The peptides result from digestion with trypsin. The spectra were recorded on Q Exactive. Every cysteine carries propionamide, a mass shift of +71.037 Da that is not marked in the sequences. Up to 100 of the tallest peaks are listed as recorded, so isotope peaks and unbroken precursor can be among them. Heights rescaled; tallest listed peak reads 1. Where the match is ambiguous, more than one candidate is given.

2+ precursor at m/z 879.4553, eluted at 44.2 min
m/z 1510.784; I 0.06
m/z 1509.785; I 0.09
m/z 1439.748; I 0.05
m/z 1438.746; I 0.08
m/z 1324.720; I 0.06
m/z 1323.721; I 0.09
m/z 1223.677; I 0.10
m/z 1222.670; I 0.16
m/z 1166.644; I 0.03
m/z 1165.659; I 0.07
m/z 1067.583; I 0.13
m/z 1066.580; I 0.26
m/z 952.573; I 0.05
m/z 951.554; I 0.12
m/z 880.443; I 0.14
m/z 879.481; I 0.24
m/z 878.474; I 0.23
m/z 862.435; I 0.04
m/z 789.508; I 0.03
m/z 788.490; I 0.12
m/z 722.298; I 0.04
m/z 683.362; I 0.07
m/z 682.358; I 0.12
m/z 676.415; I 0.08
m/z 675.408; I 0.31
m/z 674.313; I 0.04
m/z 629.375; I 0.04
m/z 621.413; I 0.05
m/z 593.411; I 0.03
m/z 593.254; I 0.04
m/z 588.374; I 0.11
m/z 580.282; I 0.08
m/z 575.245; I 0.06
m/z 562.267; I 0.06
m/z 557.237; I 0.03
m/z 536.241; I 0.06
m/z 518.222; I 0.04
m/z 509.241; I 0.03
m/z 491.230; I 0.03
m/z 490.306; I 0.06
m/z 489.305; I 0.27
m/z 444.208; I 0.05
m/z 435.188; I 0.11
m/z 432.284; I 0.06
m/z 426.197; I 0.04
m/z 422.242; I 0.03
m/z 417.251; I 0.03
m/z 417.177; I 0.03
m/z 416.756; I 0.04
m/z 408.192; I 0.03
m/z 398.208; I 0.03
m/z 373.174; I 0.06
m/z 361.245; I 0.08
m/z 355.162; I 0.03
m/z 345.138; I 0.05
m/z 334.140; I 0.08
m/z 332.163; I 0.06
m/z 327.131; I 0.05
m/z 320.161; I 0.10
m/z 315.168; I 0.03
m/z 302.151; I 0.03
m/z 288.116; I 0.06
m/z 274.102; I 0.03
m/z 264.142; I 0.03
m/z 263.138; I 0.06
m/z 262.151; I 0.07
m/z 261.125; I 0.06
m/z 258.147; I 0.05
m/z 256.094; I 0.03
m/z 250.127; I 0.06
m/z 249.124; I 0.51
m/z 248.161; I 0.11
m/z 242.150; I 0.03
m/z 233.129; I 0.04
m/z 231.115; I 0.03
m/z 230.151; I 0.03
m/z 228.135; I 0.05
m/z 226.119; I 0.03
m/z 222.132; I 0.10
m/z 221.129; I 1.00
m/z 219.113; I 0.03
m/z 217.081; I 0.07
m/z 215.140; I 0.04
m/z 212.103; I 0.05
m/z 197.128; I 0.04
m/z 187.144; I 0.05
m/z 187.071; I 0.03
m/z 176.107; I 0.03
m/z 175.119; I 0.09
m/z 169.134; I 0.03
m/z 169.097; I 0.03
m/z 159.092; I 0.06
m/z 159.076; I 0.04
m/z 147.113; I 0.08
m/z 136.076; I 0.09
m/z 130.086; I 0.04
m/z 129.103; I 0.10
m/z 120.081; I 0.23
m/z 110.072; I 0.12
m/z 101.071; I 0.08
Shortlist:
1. TFADTGVDYISVGALTK - very strong
Monoisotopic mass: 1756.8883 Da; Mass error: +4.4 ppm; Neutral mass: 1756.896 Da; Order not fixed by the main ion series: T1-F2
Matched peaks:
  221.129 a(2)
  249.124 b(2)
  675.408 y(7)
  489.305 y(5)
  1066.580 y(10)
  120.081 immonium F
  1222.670 y(12)
  1067.583 y(10) iso1
  788.490 y(8)
  951.554 y(9)
  248.161 y(2)
  588.374 y(6)
  435.188 b(4)
  1223.677 y(12) iso1
  320.161 b(3)
  129.103 y(1)-H2O
  222.132 a(2) iso1
  1509.785 y(15)
  136.076 immonium Y
  1323.721 y(13)
  147.113 y(1)
  361.245 y(3)
  676.415 y(7) iso1
  1438.746 y(14)
  334.140 int. FAD
  1165.659 y(11)
  217.081 int. DT
  490.306 y(5) iso1
  1510.784 y(15) iso1
  250.127 b(2) iso1
  432.284 y(4)
  536.241 b(5)
  1324.720 y(13) iso1
  575.245 b(6)-H2O
  373.174 int. DTGV
  345.138 int. ADTG
  1439.748 y(14) iso1
  228.135 int. VGA
  187.144 int. LT-CO
  258.147 int. TGV
  197.128 int. LT-H2O
  130.086 y(1)-NH3
  159.076 int. TG
  593.254 b(6)
  518.222 b(5)-H2O
  215.140 int. LT
  674.313 b(7)-H2O
  242.150 int. GAL
  187.071 int. AD
  219.113 int. FA
  256.094 int. DTG-H2O
  302.151 b(3)-H2O
  315.168 int. SVGA
  417.177 b(4)-H2O
  274.102 int. DTG
  231.115 b(2)-H2O
  230.151 y(2)-H2O